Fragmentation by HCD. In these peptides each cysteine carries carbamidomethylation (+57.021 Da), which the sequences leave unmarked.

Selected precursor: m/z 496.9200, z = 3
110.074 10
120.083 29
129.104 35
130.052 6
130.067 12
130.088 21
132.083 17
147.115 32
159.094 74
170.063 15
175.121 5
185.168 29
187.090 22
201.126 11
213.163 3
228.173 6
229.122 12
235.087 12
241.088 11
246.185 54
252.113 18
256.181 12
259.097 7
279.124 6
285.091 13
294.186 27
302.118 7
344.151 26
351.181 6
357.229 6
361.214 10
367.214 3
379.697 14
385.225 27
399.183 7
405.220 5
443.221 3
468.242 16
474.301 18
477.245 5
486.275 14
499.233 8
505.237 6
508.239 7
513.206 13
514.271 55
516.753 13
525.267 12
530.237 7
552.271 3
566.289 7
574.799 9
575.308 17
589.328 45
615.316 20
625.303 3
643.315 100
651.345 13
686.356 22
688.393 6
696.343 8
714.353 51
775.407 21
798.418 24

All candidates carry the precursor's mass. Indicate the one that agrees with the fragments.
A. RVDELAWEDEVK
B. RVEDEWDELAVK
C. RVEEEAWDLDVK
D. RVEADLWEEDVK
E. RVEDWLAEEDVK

(C)
Matched b and y ion counts: 3 for A, 4 for B, 11 for C, 5 for D and 5 for E.

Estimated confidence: high
Identified fragments: 120.083: b2-NH3++ | 129.104: y1-H2O | 130.088: y1-NH3 | 147.115: y1 | 159.094: imm(W) | 201.126: int(VE-CO) | 228.173: y2-H2O | 229.122: int(VE) | 241.088: int(EE-H2O) | 246.185: y2 | 256.181: b2 | 259.097: int(EE) | 302.118: int(WD) | 344.151: int(DLD) | 357.229: a3 | 361.214: y3 | 367.214: b3-H2O | 379.697: y6-NH3++ | 385.225: b3 | 443.221: int(DLDV) | 474.301: y4 | 486.275: a4 | 499.233: b8-H2O++ | 508.239: b8++ | 514.271: b4 | 530.237: int(WDLD) | 589.328: y5 | 615.316: a5 | 625.303: b5-H2O | 643.315: b5 | 686.356: a6 | 696.343: b6-H2O | 714.353: b6 | 775.407: y6